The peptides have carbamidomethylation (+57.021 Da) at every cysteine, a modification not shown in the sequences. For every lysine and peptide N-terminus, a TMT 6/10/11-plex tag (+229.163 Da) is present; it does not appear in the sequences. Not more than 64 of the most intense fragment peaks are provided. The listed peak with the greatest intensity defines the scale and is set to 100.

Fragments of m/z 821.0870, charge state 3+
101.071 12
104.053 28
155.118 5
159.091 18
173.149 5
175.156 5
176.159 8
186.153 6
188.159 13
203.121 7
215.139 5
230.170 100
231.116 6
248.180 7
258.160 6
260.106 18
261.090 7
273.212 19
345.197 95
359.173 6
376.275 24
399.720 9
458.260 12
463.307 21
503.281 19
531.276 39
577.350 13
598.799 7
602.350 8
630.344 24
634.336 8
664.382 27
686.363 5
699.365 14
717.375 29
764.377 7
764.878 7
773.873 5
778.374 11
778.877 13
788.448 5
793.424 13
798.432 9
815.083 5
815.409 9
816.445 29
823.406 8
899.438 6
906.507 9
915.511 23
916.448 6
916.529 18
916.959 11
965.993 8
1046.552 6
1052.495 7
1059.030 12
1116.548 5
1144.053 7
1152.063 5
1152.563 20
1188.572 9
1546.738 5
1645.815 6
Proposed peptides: no confident match
Measured neutral mass: 2460.239 Da

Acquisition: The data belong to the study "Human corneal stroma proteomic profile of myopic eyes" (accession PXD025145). Species: Homo sapiens. Conditions of this sample: run type: fraction series; material: corneal stroma tissue (surgical lenticule); clinical group: myopia; tmt channels: low myopia (3 pools) and high myopia (3 pools); fraction: fraction 14. Cleavage enzyme: trypsin. Instrument: Q Exactive (fragmentation by HCD).